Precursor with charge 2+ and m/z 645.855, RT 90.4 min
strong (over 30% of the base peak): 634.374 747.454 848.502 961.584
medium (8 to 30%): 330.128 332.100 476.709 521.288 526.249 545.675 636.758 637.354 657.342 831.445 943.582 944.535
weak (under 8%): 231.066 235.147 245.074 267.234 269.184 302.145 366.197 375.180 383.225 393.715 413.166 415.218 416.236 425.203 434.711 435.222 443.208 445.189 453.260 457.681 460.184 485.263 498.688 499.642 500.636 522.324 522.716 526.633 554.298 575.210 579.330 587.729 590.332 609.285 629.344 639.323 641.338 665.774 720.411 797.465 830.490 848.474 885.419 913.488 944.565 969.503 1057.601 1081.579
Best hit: DDVLTLLSSISK
How sure: good
Mods: none | Elemental formula: C56H99N13O21 | Share of listed intensity explained: 64% | Backbone bonds with an ion: 5 of 11 | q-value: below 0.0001 | Protein match: Spectrin alpha chain, erythrocytic 1 (SPTA1, F1MMQ8) | Position in protein: 1000-1011
Annotated peaks: 521.29 y5; 634.37 y6; 747.45 y7; 848.50 y8; 961.58 y9; 330.13 b3; 443.21 b4; 657.34 b6; 830.49 y8-H2O; 416.24 y8-NH3²⁺; 943.58 y9-H2O; 944.57 y9-NH3; 522.32 y10-NH3²⁺; 579.33 y11-H2O²⁺; 425.20 b4-H2O; 526.25 b5-H2O; 639.32 b6-H2O; 415.22 a4; 629.34 a6

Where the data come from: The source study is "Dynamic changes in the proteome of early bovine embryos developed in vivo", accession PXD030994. Sample species: Bos taurus. Conditions of this sample: strain: Holstein (donor dams); material: pooled embryos; setting: developed in vivo; time: 8-12 cell stage. The peptides result from digestion with trypsin. Note that the instrument was timsTOF Pro.